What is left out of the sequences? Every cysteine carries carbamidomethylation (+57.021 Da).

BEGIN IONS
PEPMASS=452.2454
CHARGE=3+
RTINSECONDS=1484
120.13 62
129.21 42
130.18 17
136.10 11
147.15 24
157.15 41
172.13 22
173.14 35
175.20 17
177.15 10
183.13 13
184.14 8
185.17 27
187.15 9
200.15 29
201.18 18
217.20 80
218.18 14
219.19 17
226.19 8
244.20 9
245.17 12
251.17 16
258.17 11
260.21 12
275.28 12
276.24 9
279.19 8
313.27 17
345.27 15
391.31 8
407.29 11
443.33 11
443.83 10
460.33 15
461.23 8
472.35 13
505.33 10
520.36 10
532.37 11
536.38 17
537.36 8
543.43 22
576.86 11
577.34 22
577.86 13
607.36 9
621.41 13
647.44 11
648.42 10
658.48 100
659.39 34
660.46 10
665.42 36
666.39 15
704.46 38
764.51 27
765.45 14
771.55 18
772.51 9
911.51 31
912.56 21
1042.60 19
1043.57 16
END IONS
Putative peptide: LAQMFVENFKK
P(correct): 0.99
Modified residues: none; Calculated monoisotopic mass: 1353.7115 Da; Error: +2.1 ppm; Share of listed intensity explained: 35%; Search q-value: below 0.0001; Species: Nitrosopumilus maritimus; Precursor neutral mass: 1353.714 Da; Residues whose order the peaks leave open: N8-F9
Peak annotations: 120.13 [Imm-F], 129.21 [y1-18], 157.15 [a2], 665.42 [y5], 911.51 [y7], 185.17 [b2], 764.51 [y6], 147.15 [y1], 912.56 [y7+i], 1042.60 [y8], 536.38 [y4], 313.27 [b3], 666.39 [y5+i], 765.45 [y6+i], 621.41 [y10^2], 275.28 [y2], 647.44 [y5-18], 537.36 [y4+i]

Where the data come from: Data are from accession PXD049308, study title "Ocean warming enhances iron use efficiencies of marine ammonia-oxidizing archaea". Species sampled: Nitrosopumilus maritimus SCM1. Sample conditions: strain: SCM1; material: whole cells; medium: trace metal clean medium with 1 mM ammonia. Proteins were subjected to digestion with trypsin. For these measurements the instrument was Orbitrap Fusion. Fragments were measured at unit resolution, so match them within 0.5 m/z.